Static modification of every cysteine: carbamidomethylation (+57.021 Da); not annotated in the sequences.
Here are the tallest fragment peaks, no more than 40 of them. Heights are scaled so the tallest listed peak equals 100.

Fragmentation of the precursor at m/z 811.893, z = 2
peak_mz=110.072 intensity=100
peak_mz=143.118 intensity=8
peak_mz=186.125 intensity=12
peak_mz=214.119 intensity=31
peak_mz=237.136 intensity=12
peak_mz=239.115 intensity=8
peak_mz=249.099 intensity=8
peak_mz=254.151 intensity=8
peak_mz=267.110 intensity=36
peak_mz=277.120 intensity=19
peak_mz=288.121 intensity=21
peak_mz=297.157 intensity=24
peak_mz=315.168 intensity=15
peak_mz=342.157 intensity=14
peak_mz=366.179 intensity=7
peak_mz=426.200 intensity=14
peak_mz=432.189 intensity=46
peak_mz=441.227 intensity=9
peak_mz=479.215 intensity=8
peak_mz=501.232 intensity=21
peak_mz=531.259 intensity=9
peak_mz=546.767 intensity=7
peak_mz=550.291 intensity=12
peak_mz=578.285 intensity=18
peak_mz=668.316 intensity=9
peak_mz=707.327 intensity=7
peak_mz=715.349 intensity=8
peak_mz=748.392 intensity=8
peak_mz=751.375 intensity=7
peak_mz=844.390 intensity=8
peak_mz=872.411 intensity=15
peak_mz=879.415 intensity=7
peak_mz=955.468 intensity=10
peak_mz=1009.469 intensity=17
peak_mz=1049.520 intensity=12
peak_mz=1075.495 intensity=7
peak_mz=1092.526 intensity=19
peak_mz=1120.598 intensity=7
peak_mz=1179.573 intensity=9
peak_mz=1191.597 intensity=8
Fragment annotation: y3 at 432.189, y4 at 531.259, y5 at 668.316, y7 at 872.411, y8 at 1009.469, y10 at 1179.573, b2 at 214.119, b3 at 315.168, b5 at 501.232, b7 at 751.375, b9 at 955.468, b10 at 1092.526, b10++ at 546.767, b11 at 1191.597, y2-H2O at 277.120, b3-H2O at 297.157, b4-H2O at 426.200, a2 at 186.125, HV internal at 237.136, HE-CO internal at 239.115, HE-H2O internal at 249.099, HE internal at 267.110, TEG internal at 288.121, HGF internal at 342.157, VHE internal at 366.179, GFHV internal at 441.227, HGFH internal at 479.215, imm. H at 110.072
Leading candidate: [Carbamyl]-GLTEGLHGFHVHEF
Assignment confidence: very strong, 99%
Elemental formula: C74H103N21O21
Calculated monoisotopic mass: 1621.7637 Da
Bonds covered: 9 of 13
From protein: Superoxide dismutase [Cu-Zn] (SOD1, P00441)
Location: 38-51
Organism: Homo sapiens
Measured neutral mass: 1621.771 Da
Stretches of unproven order: G1-L2, G8-F9, H12-F14

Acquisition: Biological source: Homo sapiens. Sample details: clinical group: histologically normal; time: adult; material: heart; extract: basic reversed-phase peptide fractionation; method: basic reversed-phase fractionation, LTQ Orbitrap Velos; fraction: 25. Peptides were fragmented with HCD.